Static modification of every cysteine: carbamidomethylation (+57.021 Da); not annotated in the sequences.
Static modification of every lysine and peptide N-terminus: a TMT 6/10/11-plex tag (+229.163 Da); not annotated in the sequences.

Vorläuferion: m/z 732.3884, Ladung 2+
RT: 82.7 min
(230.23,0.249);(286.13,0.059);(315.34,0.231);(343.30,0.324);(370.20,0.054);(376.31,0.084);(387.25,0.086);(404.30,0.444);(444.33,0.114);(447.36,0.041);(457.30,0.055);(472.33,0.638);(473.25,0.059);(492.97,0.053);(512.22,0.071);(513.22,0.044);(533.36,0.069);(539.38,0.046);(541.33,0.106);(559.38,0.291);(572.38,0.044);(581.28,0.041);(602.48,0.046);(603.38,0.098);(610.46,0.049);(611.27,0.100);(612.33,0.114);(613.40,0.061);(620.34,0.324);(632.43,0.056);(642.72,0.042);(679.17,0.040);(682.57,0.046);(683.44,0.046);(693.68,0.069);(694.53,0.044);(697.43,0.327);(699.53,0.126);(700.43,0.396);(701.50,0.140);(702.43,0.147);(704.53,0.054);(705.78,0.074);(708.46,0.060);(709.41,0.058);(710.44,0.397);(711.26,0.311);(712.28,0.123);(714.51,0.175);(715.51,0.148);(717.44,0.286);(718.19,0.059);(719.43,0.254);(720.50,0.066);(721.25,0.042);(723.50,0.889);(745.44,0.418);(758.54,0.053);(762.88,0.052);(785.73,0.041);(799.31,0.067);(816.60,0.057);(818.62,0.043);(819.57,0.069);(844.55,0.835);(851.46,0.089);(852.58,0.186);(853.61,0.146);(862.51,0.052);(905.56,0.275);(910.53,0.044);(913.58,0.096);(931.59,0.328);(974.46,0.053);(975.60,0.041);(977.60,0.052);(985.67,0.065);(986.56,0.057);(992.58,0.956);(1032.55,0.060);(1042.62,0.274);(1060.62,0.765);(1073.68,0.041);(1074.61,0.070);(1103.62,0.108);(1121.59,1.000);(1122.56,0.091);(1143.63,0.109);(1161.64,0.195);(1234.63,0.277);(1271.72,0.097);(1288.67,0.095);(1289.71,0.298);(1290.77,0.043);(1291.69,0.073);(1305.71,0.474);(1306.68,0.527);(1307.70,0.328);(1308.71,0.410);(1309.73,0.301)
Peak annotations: y2-17 = 286.13; a1 = 315.34; b1 = 343.30; y3-17 = 387.25; y3 = 404.30; a2 = 444.33; b2 = 472.33; b2 13C = 473.25; y4 = 533.36; b3-18 = 541.33; b3 = 559.38; y5-17 = 603.38; y5 = 620.34; y6-17 = 702.43; a4 = 717.44; y6 = 719.43; y6 13C = 720.50; precursor-18^2 = 723.50; b4 = 745.44; b5 = 844.55; y7 = 905.56; b6-18 = 913.58; b6 = 931.59; y8-18 = 974.46; y8 = 992.58; b7-18 = 1042.62; b7 = 1060.62; y9-18 = 1103.62; y9 = 1121.59; y9 13C = 1122.56; b8-18 = 1143.63; b8 = 1161.64; b9-18 = 1271.72; b9 = 1289.71; b9 13C = 1290.77
Top candidate: IESWVSETQR
Match probability: 0.99
Modified residues: only the fixed ones; Formula: C61[13C]4H103N16[15N]O21; Mass error: +0.2 ppm; Matched intensity: 57%; Backbone bonds with an ion: 9 of 9; Protein match: Selenocysteine insertion sequence-binding protein 2-like (SECISBP2L, Q93073); Taxon: Homo sapiens; Precursor neutral mass: 1462.762 Da

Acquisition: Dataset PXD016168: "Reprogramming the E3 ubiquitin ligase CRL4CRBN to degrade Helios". The origin of the sample is Homo sapiens. Recorded for this sample: run type: fraction series; strain: Jurkat; material: cells; health: T-cell acute lymphoblastic leukemia cell line; time: 4 hours; tmt channels: vehicle (DMSO) x3, ALV1 1 µM, ALV2 1 µM; fraction: 8. Proteins were proteolysed with trypsin. Instrument: Orbitrap Fusion Lumos (fragmentation by CID). Low-resolution MS/MS; allow 0.5 m/z on fragment masses.